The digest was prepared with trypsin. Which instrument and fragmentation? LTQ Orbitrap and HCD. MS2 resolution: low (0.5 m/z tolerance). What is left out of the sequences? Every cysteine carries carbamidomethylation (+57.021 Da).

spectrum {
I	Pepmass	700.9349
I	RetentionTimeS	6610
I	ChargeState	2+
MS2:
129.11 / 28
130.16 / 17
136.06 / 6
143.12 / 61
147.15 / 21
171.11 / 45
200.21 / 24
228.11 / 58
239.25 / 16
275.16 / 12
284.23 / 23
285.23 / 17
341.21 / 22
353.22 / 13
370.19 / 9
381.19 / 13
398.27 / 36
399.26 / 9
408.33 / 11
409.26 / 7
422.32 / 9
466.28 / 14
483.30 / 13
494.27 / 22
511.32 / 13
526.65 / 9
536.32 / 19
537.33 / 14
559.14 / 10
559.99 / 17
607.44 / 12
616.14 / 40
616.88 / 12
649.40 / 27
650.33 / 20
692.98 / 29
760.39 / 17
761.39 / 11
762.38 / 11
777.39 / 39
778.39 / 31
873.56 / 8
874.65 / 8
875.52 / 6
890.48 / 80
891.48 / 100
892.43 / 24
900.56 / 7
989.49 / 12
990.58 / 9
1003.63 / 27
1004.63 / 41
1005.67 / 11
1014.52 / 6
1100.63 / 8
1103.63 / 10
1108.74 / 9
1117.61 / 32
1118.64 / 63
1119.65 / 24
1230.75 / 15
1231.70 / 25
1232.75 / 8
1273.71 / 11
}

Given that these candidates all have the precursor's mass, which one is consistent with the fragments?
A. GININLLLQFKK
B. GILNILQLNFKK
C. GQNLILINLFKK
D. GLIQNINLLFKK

B - GILNILQLNFKK. A count of matched b and y ions gives 10 for A, 16 for B, 7 for C and 13 for D.

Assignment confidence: secure, 99%
Fragment ions: y1-H2O+ at 129.11 | a2+ at 143.12 | y1+ at 147.15 | b2+ at 171.11 | y2+ at 275.16 | b3+ at 284.23 | a4+ at 370.19 | b4-NH3+ at 381.19 | b4+ at 398.27 | b4+ isotope at 399.26 | y3+ at 422.32 | a5+ at 483.30 | b5-NH3+ at 494.27 | b5+ at 511.32 | y4+ at 536.32 | y10++ at 616.14 | y5+ at 649.40 | y6-NH3+ at 760.39 | y6-NH3+ isotope at 761.39 | y6+ at 777.39 | y7-NH3+ at 873.56 | y7+ at 890.48 | y8+ at 1003.63 | y9-NH3+ at 1100.63 | b10-H2O+ at 1108.74 | y9+ at 1117.61 | y10+ at 1230.75